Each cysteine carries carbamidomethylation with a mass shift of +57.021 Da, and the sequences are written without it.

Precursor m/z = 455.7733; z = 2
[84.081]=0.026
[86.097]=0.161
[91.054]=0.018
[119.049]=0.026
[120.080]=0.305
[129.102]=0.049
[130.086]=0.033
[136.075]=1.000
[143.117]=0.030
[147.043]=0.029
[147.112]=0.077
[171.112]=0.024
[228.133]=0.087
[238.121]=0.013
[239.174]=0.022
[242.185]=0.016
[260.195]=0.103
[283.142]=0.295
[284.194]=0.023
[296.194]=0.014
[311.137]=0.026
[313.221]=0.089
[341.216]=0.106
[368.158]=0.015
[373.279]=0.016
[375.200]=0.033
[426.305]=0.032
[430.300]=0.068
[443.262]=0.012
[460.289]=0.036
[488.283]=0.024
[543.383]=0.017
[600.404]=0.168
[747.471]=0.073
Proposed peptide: YFGIGLIK, near certain
Formula: C46H71N9O10; Theoretical neutral mass: 909.5324 Da; Protein match: Uncharacterized protein (PHATRDRAFT_37959, B7G4J1); Protein positions: 201-208; Organism: Phaeodactylum tricornutum; Order not shown by the fragments: none
Explained peaks:
- 84.081: K-NH3 immonium
- 86.097: L/I immonium
- 120.080: F immonium
- 129.102: y1-H2O+
- 130.086: y1-NH3+
- 136.075: Y immonium
- 143.117: int. GI-CO
- 147.112: y1+
- 171.112: int. GI
- 228.133: int. GIG
- 242.185: y2-H2O+
- 260.195: y2+
- 283.142: a2+
- 284.194: int. IGL
- 311.137: b2+
- 341.216: int. GIGL
- 368.158: b3+
- 373.279: y3+
- 375.200: int. FGIG
- 430.300: y4+
- 543.383: y5+
- 600.404: y6+
- 747.471: y7+

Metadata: Source species: Phaeodactylum tricornutum. The protein sample was treated with trypsin for digestion. Instrument = Q Exactive Plus.